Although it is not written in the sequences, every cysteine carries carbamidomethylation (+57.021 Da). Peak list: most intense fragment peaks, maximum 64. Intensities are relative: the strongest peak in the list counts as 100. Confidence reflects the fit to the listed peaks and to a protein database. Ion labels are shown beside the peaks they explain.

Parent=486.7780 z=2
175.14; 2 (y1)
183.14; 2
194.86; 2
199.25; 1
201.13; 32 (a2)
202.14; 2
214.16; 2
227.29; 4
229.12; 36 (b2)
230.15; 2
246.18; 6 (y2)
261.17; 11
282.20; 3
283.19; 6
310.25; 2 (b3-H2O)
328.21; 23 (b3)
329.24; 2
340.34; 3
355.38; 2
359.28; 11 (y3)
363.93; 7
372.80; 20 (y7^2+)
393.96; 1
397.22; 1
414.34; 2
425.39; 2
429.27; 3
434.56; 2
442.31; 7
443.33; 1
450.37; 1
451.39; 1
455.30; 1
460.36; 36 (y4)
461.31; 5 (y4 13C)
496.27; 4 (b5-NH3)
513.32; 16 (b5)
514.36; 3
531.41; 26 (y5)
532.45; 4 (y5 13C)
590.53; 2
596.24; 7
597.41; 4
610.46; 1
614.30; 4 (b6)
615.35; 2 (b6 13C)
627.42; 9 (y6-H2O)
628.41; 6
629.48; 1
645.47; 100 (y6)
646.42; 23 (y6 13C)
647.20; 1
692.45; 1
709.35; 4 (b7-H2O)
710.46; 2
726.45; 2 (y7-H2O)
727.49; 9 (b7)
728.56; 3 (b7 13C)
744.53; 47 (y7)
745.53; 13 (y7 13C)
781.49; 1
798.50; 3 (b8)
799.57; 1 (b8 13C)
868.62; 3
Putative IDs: {"DLVNATLAR": 0.99}
Modifications: none | Error: +1.5 ppm | Intensity explained: 81% | Backbone bonds with an ion: 7 of 8 | Organism: Mesomycoplasma hyopneumoniae | Measured neutral mass: 971.541 Da | Residues whose order the peaks leave open: D1-L2

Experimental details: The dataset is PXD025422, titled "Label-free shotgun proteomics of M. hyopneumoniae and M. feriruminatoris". Species in the dataset: Mesomycoplasma hyopneumoniae 232 and Mycoplasma feriruminatoris. Sample details: strain: 232; material: cells; medium: Hayflick medium without glucose with 0.5% sodium pyruvate; time: 48 h growth. The proteins were cleaved with trypsin. Instrument used: LTQ Orbitrap Velos. Fragmentation used: CID. The fragment scans are low resolution (about ±0.5 m/z).